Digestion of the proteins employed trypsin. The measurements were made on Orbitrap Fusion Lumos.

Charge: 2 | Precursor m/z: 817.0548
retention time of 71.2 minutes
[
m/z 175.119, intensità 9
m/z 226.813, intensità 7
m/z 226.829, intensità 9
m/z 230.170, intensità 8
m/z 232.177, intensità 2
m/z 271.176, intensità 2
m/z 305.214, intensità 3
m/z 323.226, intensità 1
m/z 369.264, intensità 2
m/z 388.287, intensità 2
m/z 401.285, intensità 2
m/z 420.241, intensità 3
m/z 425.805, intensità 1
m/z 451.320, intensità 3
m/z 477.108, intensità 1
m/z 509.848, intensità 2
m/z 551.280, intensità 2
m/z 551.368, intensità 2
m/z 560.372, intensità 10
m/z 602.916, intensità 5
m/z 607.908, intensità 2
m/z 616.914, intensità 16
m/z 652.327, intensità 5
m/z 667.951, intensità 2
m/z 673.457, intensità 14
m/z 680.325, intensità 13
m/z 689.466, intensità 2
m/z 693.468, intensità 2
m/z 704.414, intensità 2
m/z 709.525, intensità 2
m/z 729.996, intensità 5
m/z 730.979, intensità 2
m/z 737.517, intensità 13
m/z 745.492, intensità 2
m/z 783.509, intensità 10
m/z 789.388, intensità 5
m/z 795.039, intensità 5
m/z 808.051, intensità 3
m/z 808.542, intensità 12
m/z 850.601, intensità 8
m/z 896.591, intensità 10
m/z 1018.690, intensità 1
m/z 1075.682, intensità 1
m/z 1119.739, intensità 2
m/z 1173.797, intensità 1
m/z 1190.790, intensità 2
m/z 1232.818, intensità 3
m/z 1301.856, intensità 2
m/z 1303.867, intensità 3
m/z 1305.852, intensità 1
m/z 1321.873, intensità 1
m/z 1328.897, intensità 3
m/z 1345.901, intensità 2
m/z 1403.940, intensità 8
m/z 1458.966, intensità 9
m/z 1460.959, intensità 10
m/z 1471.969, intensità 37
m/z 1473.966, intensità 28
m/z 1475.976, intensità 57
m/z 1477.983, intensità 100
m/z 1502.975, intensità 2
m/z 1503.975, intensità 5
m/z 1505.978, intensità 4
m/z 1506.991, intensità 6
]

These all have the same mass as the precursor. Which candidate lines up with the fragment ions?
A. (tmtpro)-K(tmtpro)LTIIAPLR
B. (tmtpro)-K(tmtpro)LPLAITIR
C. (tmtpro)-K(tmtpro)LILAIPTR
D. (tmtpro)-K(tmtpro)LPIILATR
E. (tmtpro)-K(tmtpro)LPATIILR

The answer is E, (tmtpro)-K(tmtpro)LPATIILR. Series b and y, matched ions: 9 for A, 9 for B, 7 for C, 7 for D and 15 for E.

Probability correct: 0.99
Ion assignments: 616.91: b6^2, 673.46: b7^2, 737.52: b1, 808.54: precursor-17^2, 783.51: y7, 896.59: y8, 560.37: b5^2, 175.12: y1, 850.60: b2, 730.00: b8^2, 808.05: precursor-18^2, 305.21: whole tag, 1232.82: b6, 509.85: b4^2, 1345.90: b7, 1119.74: b5, 709.53: a1, 401.29: y3, 607.91: b6-18^2, 271.18: y2-17, 551.37: b5-18^2, 1018.69: b4